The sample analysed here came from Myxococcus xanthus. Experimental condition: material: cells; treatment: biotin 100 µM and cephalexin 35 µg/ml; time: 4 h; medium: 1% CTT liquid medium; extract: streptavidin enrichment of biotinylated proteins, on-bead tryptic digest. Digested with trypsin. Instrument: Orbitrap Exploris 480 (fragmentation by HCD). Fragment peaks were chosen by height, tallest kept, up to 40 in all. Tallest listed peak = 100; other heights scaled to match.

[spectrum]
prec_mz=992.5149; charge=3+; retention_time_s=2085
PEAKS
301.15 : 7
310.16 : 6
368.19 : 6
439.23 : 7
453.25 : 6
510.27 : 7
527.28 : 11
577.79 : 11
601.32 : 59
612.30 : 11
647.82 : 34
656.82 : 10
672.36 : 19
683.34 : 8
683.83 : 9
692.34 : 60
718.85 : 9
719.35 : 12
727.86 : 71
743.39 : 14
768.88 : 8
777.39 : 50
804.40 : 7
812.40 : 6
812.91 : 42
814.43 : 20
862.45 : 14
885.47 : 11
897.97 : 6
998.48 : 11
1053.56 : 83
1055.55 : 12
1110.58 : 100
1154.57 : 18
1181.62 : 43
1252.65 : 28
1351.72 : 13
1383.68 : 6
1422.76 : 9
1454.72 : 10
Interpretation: QLESK[Biotin]WGVSAAAVAVAAGPAAAAAPVEEK
Assignment confidence: 35%
Other contenders: another sequence or form 65%
Observed mass: 2974.523 Da
Fragment matches:
  301.15 int SAAA
  453.25 int PAAAAA
  527.28 y11++
  577.79 b8++
  601.32 y5+
  612.30 b9-H2O++
  647.82 b10-H2O++
  656.82 b10++
  672.36 y6+
  683.34 b11-H2O++
  683.83 b11-NH3++
  692.34 b11++
  718.85 b12-H2O++
  719.35 b12-NH3++
  727.86 b12++
  743.39 y7+
  768.88 b13-NH3++
  777.39 b13++
  804.40 b14-NH3++
  812.40 b5+
  812.91 b14++
  814.43 y8+
  862.45 b15++
  885.47 y9+
  897.97 b16++
  998.48 b6+
  1053.56 y11+
  1110.58 y12+
  1154.57 b8+
  1181.62 y13+
  1252.65 y14+
  1351.72 y15+
  1383.68 b11+
  1422.76 y16+
  1454.72 b12+